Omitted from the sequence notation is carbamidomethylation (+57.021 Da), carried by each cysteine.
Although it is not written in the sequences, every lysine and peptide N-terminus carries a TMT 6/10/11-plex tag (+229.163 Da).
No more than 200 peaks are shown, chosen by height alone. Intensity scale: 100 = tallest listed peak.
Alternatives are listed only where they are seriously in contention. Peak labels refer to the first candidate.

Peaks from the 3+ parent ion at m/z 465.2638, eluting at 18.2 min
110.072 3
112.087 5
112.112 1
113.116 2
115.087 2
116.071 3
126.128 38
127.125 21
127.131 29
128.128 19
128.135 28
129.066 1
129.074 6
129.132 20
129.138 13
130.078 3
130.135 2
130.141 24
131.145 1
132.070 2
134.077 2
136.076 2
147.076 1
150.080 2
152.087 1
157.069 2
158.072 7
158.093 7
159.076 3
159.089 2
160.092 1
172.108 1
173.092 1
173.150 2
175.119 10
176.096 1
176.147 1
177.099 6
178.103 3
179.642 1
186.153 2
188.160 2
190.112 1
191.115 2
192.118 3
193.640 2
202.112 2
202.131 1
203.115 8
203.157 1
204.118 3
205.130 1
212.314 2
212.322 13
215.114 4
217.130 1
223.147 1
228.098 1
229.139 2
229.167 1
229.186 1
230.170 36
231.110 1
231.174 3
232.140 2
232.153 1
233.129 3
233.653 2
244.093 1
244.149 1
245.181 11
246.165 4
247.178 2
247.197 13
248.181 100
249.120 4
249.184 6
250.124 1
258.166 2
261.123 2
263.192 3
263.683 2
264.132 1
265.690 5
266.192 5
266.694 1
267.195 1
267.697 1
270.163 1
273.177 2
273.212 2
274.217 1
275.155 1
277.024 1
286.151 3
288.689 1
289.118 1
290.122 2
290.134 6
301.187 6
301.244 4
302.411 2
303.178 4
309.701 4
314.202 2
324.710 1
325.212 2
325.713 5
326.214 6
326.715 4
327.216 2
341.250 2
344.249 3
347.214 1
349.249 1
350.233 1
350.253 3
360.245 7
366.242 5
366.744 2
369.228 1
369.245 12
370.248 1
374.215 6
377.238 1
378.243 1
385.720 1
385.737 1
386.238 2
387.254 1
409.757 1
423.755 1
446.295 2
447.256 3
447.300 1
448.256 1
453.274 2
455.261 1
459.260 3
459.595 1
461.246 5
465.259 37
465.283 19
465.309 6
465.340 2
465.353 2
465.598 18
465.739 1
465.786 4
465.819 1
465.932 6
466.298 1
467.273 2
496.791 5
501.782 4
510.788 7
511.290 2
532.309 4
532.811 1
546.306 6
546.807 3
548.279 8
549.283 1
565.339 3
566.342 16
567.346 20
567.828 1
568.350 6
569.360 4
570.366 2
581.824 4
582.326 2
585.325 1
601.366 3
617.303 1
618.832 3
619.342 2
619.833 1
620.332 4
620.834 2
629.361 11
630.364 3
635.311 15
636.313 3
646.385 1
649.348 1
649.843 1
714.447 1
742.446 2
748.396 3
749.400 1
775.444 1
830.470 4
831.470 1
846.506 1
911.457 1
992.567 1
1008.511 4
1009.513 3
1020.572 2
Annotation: R-NH3 immonium = 112.087 | reporter ion = 126.128 | reporter ion = 127.125 | reporter ion = 127.131 | reporter ion = 128.128 | reporter ion = 128.135 | reporter ion = 129.132 | reporter ion = 129.138 | reporter ion = 130.135 | reporter ion = 130.141 | reporter ion = 131.145 | Y immonium = 136.076 | y(1)-NH3 = 158.093 | y(1) = 175.119 | b(1) 2+ = 193.640 | y(2)-NH3 = 215.114 | cleaved tag = 230.170 | cleaved tag isotope = 231.174 | y(2) = 232.140 | b(2)-NH3 2+ = 233.653 | y(3)-NH3 = 286.151 | y(3) = 303.178 | y(4) = 374.215 | b(5) 2+ = 423.755 | p-H2O 3+ = 459.260 | p-H2O 3+ isotope = 459.595 | y(5) = 461.246 | b(6) 2+ = 467.273 | b(7)-H2O 2+ = 501.782 | b(7) 2+ = 510.788 | b(7) 2+ isotope = 511.290 | b(8) 2+ = 546.306 | b(8) 2+ isotope = 546.807 | y(6) = 548.279 | y(6) isotope = 549.283 | b(9) 2+ = 581.824 | b(9) 2+ isotope = 582.326 | y(7)-H2O = 617.303 | b(3)-NH3 = 629.361 | b(3)-NH3 isotope = 630.364 | y(7) = 635.311 | y(7) isotope = 636.313 | b(3) = 646.385 | b(4)-NH3 = 742.446 | y(8) = 748.396 | y(8) isotope = 749.400 | b(5) = 846.506 | y(9) = 911.457 | a(7) = 992.567 | y(10) = 1008.511 | y(10) isotope = 1009.513 | b(7) = 1020.572
Leading candidate: RPYLSSSAAGR - firm, 99%
Formula: C57[13C]4H101N18[15N]O18
Calculated monoisotopic mass: 1392.7677 Da
Mass error: +1.4 ppm
Bond coverage: 10 of 10
Precursor neutral mass: 1392.770 Da
Order taken from the database: none

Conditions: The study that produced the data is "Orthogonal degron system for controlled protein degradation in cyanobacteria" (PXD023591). Sample organism: Synechococcus elongatus PCC 7942 = FACHB-805. Digestion of the proteins employed trypsin.